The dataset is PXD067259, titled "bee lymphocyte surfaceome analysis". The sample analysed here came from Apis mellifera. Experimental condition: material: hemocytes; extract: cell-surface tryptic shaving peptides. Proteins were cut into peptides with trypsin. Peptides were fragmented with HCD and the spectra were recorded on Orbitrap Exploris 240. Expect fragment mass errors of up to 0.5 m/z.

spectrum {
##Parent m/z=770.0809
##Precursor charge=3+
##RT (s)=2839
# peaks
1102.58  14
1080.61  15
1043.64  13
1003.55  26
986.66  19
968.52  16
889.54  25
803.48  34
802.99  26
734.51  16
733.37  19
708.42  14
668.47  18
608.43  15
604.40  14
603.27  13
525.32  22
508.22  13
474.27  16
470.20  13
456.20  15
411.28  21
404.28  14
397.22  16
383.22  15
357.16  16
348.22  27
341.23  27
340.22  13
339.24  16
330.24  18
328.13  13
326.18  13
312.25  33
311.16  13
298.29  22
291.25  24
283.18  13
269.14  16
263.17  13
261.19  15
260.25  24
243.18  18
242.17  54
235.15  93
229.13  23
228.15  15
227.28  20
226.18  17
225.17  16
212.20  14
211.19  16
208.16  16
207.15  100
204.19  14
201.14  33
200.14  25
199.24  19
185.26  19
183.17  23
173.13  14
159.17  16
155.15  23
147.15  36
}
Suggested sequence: SFLQVEPGNQQVQHLETLIK - very strong, 99%
Chemical formula: C103H166N28O32 | Calculated mass: 2307.2223 Da | Error: -0.6 ppm | Intensity explained: 32% | Bond coverage: 9 of 19 | Residues whose order the peaks leave open: S1-F2, Q4-E6, P7-Q11, V12-L15
Fragment annotation: y(1) at 147.15; a(2) at 207.15; b(2) at 235.15; y(2)-H2O at 242.17; y(2) at 260.25; b(3)-H2O at 330.24; b(3) at 348.22; y(4) at 474.27; y(5) at 603.27; y(14)²⁺ at 802.99; b(17)²⁺ at 968.52; y(9) at 1080.61